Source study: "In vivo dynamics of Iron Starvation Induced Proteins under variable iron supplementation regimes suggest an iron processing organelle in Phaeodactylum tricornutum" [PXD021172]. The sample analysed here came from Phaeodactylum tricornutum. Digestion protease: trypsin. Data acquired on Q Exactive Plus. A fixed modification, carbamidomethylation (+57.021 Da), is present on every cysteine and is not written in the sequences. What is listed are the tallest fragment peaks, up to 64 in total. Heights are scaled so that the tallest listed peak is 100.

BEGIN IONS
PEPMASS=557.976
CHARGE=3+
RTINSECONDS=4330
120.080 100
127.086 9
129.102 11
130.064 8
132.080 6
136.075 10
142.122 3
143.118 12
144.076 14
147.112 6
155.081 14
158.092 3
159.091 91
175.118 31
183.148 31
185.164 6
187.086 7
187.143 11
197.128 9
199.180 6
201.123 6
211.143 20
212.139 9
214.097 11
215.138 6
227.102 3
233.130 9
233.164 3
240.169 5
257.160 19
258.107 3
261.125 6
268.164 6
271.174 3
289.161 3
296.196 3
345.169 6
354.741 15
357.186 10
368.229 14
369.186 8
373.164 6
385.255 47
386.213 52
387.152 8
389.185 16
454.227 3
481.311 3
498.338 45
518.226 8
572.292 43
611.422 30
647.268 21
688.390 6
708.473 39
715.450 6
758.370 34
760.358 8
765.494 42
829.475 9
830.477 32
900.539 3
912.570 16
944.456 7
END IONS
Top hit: M[Oxidation]LQEEIFGPILPIR
Chance of being right: 0.99
PTMs: oxidation on M1; Matched intensity: 54%; Backbone bonds with an ion: 11 of 13; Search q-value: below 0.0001; Source protein: Aldehyde dehydrogenase domain-containing protein (PTTT1_LOCUS35061, A0A8J9TA36); Protein positions: 336-349; Taxon: Phaeodactylum tricornutum; Neutral mass: 1670.906 Da
Peak labels: 120.080 [imm. F], 127.086 [int(GP-CO)], 155.081 [int(GP)], 158.092 [y(1)-NH3], 175.118 [y(1)], 183.148 [int(PI-CO)], 197.128 [b(2)-CH4SO], 211.143 [int(PI)], 233.130 [a(2)], 258.107 [int(QE)], 261.125 [b(2)], 268.164 [int(GPI)], 271.174 [y(2)-NH3], 354.741 [y(6)++], 368.229 [y(3)-NH3], 385.255 [y(3)], 387.152 [int(QEE)], 389.185 [b(3)], 454.227 [b(4)-CH4SO], 481.311 [y(4)-NH3], 498.338 [y(4)], 518.226 [b(4)], 611.422 [y(5)], 647.268 [b(5)], 708.473 [y(6)], 760.358 [b(6)], 765.494 [y(7)], 912.570 [y(8)]